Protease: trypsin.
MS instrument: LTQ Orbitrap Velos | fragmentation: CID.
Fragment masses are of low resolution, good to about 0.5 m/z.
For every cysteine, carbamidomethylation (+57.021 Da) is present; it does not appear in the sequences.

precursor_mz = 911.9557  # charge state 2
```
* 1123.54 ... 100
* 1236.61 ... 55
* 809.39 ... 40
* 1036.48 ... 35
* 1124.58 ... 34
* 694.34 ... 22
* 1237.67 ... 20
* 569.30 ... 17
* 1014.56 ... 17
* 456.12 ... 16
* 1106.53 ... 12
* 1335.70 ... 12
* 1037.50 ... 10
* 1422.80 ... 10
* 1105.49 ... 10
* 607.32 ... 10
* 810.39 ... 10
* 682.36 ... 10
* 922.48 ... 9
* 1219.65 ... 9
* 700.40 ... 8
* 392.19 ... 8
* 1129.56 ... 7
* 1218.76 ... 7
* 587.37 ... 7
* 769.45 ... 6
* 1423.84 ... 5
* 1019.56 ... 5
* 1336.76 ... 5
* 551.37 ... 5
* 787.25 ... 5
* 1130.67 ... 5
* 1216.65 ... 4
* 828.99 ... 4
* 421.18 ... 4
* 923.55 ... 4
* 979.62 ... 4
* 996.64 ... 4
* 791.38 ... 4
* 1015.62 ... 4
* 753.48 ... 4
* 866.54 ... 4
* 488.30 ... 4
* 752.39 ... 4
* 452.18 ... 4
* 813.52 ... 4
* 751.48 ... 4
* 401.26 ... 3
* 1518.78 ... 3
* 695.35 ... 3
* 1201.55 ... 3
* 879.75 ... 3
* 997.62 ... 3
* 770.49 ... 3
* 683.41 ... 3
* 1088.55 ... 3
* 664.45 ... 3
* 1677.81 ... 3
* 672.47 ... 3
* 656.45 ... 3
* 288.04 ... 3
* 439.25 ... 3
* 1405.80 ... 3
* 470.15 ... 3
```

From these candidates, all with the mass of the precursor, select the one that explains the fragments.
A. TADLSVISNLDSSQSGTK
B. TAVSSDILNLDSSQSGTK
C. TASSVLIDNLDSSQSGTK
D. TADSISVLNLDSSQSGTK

TADLSVISNLDSSQSGTK, choice A. For the b and y ions, the match counts are 20 for A, 11 for B, 12 for C and 14 for D.

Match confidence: near certain
Fragment matches: 1123.54 [y11], 1236.61 [y12], 809.39 [y8], 1036.48 [y10], 1124.58 [y11 isotope], 694.34 [y7], 1237.67 [y12 isotope], 569.30 [b6-H2O], 1014.56 [b10], 1106.53 [y11-NH3], 1335.70 [y13], 1037.50 [y10 isotope], 1422.80 [y14], 1105.49 [y11-H2O], 607.32 [y6], 810.39 [y8 isotope], 682.36 [b7-H2O], 922.48 [y9], 1219.65 [y12-NH3], 700.40 [b7], 392.19 [y4], 1129.56 [b11], 587.37 [b6], 769.45 [b8-H2O], 1423.84 [y14 isotope], 1019.56 [y10-NH3], 1336.76 [y13 isotope], 1130.67 [b11 isotope], 1216.65 [b12], 923.55 [y9 isotope], 996.64 [b10-H2O], 791.38 [y8-H2O], 1015.62 [b10 isotope], 488.30 [b5], 401.26 [b4], 695.35 [y7 isotope], 770.49 [b8-H2O isotope], 672.47 [a7], 288.04 [b3], 470.15 [b5-H2O]